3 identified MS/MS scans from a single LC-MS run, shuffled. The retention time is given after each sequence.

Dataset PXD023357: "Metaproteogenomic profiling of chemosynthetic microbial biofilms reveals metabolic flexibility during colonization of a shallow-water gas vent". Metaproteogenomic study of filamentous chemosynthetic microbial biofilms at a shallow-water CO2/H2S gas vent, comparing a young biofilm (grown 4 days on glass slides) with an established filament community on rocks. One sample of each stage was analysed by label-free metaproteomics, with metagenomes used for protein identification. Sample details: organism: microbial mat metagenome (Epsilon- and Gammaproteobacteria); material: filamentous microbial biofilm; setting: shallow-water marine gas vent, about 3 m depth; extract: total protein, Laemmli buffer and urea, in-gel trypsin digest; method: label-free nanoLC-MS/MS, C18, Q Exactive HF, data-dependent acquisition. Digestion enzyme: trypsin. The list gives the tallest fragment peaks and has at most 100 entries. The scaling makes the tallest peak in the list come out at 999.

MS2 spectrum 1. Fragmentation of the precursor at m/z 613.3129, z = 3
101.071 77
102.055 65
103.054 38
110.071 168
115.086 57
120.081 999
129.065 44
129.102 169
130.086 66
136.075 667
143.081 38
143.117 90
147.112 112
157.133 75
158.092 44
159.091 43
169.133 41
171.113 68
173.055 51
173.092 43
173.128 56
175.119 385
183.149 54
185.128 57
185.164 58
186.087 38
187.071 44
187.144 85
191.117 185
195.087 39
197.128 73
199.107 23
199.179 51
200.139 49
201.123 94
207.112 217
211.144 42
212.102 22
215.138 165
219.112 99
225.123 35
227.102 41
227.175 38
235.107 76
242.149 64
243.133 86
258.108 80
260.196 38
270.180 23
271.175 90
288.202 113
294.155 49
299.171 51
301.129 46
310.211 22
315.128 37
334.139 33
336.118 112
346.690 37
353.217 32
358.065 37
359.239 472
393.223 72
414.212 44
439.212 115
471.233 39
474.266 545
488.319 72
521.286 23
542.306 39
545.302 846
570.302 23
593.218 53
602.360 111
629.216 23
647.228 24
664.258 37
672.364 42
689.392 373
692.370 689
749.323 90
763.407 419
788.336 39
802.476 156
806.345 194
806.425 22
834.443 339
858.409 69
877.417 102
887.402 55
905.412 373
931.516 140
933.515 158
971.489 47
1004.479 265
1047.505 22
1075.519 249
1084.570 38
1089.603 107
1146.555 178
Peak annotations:
175.119 y1
288.202 y2
359.239 y3
474.266 y4
545.302 y5
692.370 y6
346.690 y6^2
763.407 y7
834.443 y8
933.515 y9
1089.603 y11
173.055 b2
336.118 b3
749.323 b6
806.345 b7
905.412 b8
1004.479 b9
1075.519 b10
1146.555 b11
158.092 y1-17
271.175 y2-17
788.336 b7-18
887.402 b8-18
877.417 a8
115.086 internal AA-28
143.081 internal AA
143.117 internal VA-28
157.133 internal AL-28
171.113 internal VA
185.128 internal AL
187.071 internal AD
191.117 internal AF-28
195.087 internal HG
219.112 internal AF
242.149 internal VAA
258.108 internal ADA
270.180 internal VVA
294.155 internal HGV
301.129 internal YH
334.139 internal FAD
393.223 internal HGVV
414.212 internal LYH
471.233 internal LYHG
110.071 imm. H
120.081 imm. F
136.075 imm. Y
Best hit: N[Deamidated]GYLYHGVVAAFADALR [99%]
tR = 148.7 min

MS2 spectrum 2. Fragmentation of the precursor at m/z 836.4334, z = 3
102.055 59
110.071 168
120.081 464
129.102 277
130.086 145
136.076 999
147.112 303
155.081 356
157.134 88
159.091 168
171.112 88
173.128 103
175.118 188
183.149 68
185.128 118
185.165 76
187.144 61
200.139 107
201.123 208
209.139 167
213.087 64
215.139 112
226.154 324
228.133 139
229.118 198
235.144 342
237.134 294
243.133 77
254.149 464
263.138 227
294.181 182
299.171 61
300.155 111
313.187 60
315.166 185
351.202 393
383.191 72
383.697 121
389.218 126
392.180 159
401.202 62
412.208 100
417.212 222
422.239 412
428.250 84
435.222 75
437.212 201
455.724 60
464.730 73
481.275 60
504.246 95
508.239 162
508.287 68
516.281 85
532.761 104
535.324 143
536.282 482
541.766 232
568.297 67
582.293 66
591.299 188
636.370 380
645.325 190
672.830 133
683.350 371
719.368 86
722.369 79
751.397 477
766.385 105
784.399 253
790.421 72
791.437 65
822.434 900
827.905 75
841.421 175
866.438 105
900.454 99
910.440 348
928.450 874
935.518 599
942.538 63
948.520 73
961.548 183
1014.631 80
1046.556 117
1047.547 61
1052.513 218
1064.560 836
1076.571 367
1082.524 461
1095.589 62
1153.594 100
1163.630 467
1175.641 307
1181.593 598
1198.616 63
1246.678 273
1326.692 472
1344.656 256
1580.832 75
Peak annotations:
147.112 y1
294.181 y2
351.202 y3
422.239 y4
535.324 y5
636.370 y6
751.397 y7
822.434 y8
935.518 y9
1064.560 y10
1163.630 y11
1326.692 y12
790.421 y15^2
237.134 b2
437.212 b4
536.282 b5
683.350 b6
784.399 b7
841.421 b8
928.450 b9
464.730 b9^2
1082.524 b11
541.766 b11^2
1181.593 b12
591.299 b12^2
1344.656 b13
672.830 b13^2
722.369 b14^2
129.102 y1-18
130.086 y1-17
1046.556 y10-18
766.385 b7-18
383.697 b7-18^2
412.208 b8-18^2
910.440 b9-18
455.724 b9-18^2
504.246 b10-18^2
532.761 b11-18^2
582.293 b12-18^2
209.139 a2
508.287 a5
900.454 a9
1153.594 a12
155.081 internal PG
157.134 internal LA-28
171.112 internal VA
185.128 internal LA
187.144 internal TL-28
201.123 internal EV-28
215.139 internal TL
229.118 internal EV
235.144 internal VY-28
243.133 internal EL
254.149 internal PGV
263.138 internal VY
300.155 internal VAE
389.218 internal LAGF
392.180 internal YVE
401.202 internal LADT
417.212 internal PGVY
516.281 internal PGVYV
645.325 internal PGVYVE
102.055 imm. E
110.071 imm. H
120.081 imm. F
136.076 imm. Y
Best hit: HVAEVFTGSPGVYVELADTLAGFK [99%]
tR = 157.3 min

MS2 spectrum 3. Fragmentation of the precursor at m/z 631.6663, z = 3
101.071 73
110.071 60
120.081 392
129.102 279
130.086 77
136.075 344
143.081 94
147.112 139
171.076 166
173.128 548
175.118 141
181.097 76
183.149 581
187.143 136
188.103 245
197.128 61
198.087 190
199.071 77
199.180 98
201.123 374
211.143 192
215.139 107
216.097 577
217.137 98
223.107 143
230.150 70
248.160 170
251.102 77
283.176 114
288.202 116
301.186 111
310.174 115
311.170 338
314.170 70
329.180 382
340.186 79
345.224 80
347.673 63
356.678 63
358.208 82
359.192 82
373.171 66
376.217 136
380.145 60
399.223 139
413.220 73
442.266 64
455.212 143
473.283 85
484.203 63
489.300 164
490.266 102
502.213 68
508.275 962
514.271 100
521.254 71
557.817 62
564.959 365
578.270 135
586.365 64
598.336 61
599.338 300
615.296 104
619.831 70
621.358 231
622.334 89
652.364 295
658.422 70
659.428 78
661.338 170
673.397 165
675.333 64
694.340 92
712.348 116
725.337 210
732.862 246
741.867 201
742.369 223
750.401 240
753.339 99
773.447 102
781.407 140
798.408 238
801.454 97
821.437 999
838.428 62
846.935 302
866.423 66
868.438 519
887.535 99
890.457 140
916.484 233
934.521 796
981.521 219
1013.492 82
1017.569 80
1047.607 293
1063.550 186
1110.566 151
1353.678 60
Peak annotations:
147.112 y1
781.407 y6
868.438 y7
981.521 y8
1110.566 y9
619.831 y10^2
1353.678 y11
741.867 y12^2
798.408 y13^2
846.935 y14^2
564.959 y14^3
890.457 y15^2
201.123 b2
129.102 y1-18
130.086 y1-17
732.862 y12-18^2
838.428 y14-17^2
173.128 a2
340.186 internal PIE
373.171 internal EDK
455.212 internal PIED
502.213 internal EDKE
712.348 internal PIEDKE
136.075 imm. Y
742.369 y12^2 isotope
Best hit: ISPIEDKEISDYLKN[Deamidated]K [95%]
tR = 121.6 min